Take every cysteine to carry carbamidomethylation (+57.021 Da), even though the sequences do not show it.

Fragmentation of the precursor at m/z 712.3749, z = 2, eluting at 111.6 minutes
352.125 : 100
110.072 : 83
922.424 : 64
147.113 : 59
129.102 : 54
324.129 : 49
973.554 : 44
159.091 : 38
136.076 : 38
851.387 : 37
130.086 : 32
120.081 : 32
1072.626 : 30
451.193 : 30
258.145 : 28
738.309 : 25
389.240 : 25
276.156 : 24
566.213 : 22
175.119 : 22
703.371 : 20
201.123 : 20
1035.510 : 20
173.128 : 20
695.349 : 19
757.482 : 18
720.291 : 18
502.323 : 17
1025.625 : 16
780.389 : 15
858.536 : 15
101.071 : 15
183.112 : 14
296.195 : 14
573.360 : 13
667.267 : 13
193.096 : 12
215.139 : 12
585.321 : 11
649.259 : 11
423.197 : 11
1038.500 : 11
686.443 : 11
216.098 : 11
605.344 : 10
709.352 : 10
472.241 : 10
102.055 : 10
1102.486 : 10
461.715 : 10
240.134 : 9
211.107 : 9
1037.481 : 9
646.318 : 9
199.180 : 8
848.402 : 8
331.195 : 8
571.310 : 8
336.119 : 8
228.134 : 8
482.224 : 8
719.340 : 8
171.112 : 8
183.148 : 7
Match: [Formyl]-EGHVDTALALLEK
Estimated probability: 0.90
Alternative assignments: none found
Modifications: formylation on the N-terminus | Molecular formula: C62H102N16O22 | Calculated mass: 1422.7355 Da | Precursor error: -0.1 ppm | Cleavages seen: 11 of 12 | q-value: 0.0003 | Taxon: Mus musculus | Order not fixed by the main ion series: E1-G2
Assigned peaks: 352.125 b3, 110.072 immonium H, 922.424 b9, 147.113 y1, 129.102 y1-H2O, 324.129 a3, 973.554 y9, 851.387 b8, 130.086 y1-NH3, 1072.626 y10, 451.193 b4, 258.145 y2-H2O, 738.309 b7, 389.240 y3, 276.156 y2, 566.213 b5, 703.371 prec-H2O^2, 1035.510 b10, 757.482 y7, 720.291 b7-H2O, 502.323 y4, 858.536 y8, 573.360 y5, 667.267 b6, 649.259 b6-H2O, 423.197 a4, 686.443 y6, 605.344 y11^2, 102.055 immonium E, 461.715 b9^2

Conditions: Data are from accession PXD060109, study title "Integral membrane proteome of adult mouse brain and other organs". Sample organism: Mus musculus. Conditions of this sample: genotype: wild type; material: heart; extract: integral membrane fraction (carbonate-extracted); time: adult. Proteins were digested with trypsin.